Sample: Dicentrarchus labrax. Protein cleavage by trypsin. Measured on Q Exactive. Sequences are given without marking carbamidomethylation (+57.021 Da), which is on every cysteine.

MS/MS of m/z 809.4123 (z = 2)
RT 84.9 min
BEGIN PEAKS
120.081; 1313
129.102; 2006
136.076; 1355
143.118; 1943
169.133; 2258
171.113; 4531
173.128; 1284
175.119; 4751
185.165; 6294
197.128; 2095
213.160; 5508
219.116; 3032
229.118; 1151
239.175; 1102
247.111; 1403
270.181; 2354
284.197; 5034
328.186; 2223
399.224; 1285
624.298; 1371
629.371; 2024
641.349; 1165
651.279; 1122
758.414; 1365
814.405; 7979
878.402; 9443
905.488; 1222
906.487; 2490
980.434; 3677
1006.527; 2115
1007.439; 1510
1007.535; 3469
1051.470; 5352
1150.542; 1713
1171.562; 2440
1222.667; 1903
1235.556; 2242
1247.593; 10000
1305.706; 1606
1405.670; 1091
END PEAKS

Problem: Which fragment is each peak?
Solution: 175.119 y1 | 651.279 y5 | 980.434 y8 | 1051.470 y9 | 1150.542 y10 | 1247.593 y11 | 624.298 y11 2+ | 1405.670 y13 | 213.160 b2 | 270.181 b3 | 185.165 a2

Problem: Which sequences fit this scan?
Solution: VLGTPVASIEMTEDR
Confidence: 99%

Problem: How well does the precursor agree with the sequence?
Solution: The calculated m/z is 809.4113, so the error is +1.3 ppm.

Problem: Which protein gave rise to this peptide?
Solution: Multifunctional protein CAD (cad, A0A8C4HKD8), residues 508 to 522.

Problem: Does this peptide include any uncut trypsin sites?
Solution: No, none.

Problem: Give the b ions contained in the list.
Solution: b2 and b3.